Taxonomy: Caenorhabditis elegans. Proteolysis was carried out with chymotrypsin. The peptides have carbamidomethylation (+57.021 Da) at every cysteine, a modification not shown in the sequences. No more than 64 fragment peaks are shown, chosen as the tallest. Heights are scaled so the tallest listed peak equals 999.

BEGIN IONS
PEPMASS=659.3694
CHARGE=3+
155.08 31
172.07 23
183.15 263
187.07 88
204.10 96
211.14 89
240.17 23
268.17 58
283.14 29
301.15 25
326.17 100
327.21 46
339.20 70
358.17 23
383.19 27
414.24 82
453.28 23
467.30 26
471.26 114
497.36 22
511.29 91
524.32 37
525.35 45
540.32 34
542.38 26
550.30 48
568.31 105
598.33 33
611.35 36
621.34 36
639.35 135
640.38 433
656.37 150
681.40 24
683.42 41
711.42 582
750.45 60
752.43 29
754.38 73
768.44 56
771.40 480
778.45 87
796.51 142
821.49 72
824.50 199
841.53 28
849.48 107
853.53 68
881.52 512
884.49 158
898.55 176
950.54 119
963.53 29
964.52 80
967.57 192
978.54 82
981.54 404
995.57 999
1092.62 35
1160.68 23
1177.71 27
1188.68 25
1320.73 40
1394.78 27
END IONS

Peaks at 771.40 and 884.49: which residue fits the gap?
The gap is 113.09, which matches leucine or isoleucine (L/I), residue mass 113.08.

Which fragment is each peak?
204.10 (y2 +AN), 414.24 (y4 +PI), 471.26 (y5 +G), 656.37 (y7 +GK), 771.40 (y8 +D), 884.49 (y9 +I), 981.54 (y10 +P), 327.21 (b3 +LGR), 525.35 (b5 +VV), 640.38 (b6 +D), 711.42 (b7 +A), 824.50 (b8 +L), 881.52 (b9 +G), 995.57 (b10 +N), 1092.62 (b11 +P), 1320.73 (b13 +ID), 187.07 (y2-NH3), 639.35 (y7-NH3), 754.38 (y8-NH3), 963.53 (y10-H2O), 964.52 (y10-NH3), 978.54 (b10-NH3), 1188.68 (b12-NH3), 497.36 (a5), 683.42 (a7), 796.51 (a8), 853.53 (a9), 967.57 (a10), 155.08 (internal GP), 172.07 (internal GN), 183.15 (internal PI-CO), 211.14 (internal PI), 268.17 (internal GPI), 301.15 (internal DGK), 326.17 (internal PID), 339.20 (internal GPIA), 358.17 (internal DGKG), 383.19 (internal PIDG), 511.29 (internal PIDGK), 568.31 (internal PIDGKG)

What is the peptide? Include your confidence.
LGRVVDALGNPIDGKGPIAN
Estimated confidence: 99%
Competing matches: none in contention

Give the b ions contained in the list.
b3, b5, b6, b7, b8, b9, b10, b11 and b13.

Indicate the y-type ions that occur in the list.
y2, y4, y5, y7, y8, y9 and y10.

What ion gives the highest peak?
m/z 995.57 = b10; the first 10 residues (LGRVVDALGN), charge 1+.